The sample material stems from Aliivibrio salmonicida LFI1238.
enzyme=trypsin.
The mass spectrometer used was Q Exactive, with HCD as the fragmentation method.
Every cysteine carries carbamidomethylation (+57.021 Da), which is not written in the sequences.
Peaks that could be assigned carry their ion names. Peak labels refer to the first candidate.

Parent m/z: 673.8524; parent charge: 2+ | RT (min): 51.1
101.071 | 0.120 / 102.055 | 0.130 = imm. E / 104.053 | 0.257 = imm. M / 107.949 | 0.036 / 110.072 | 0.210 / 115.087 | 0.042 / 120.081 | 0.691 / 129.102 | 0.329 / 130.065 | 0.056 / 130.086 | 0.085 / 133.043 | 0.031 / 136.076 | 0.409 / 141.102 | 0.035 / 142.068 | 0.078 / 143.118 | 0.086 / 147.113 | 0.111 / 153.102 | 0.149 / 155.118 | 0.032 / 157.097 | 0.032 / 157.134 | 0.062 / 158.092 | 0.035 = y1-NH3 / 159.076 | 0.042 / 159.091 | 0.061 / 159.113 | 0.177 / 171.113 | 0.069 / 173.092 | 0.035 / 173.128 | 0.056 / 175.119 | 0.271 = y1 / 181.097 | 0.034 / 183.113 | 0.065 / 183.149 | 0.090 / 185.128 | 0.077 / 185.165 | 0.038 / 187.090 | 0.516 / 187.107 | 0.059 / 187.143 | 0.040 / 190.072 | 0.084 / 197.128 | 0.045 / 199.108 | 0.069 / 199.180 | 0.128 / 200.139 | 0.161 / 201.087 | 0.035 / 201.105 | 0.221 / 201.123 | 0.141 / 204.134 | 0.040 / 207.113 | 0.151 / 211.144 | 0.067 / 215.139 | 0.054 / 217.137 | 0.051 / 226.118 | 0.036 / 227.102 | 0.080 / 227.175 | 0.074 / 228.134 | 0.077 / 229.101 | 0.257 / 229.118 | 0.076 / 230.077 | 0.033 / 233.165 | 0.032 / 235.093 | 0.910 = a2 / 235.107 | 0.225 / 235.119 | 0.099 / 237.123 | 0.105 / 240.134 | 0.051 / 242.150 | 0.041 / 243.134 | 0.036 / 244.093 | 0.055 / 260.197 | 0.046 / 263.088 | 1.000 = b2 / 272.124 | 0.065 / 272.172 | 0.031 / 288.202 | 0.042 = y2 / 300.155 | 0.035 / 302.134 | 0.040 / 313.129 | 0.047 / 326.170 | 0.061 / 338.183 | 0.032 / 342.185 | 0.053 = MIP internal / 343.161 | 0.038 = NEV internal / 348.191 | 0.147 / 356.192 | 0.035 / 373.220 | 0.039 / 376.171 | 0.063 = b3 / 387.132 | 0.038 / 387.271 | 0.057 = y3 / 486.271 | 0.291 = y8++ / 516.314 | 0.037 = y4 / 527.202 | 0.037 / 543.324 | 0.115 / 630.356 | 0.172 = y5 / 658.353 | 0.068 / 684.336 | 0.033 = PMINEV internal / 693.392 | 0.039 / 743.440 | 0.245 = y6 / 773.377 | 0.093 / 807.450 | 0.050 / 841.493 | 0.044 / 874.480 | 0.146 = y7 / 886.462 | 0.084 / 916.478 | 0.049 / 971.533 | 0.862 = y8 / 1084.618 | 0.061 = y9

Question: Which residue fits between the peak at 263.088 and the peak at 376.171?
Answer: Observed difference: 113.083. Matching residue: leucine or isoleucine (L/I). Residue mass: 113.084.

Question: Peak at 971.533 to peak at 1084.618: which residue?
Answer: The gap amounts to 113.085; the matching residue is leucine or isoleucine (L/I) at residue mass 113.084.

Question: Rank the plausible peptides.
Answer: MMIPMINEVIR, probability 99%

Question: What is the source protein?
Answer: Fatty acid oxidation complex subunit alpha (fadB, B6EGU2), residues 631 to 641.

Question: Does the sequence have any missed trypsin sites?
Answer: No missed sites.

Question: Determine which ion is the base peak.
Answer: The peak at m/z 263.088 is b2: the first 2 residues (MM), charge 1+.

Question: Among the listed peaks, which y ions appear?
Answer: y1, y2, y3, y4, y5, y6, y7, y8 and y9.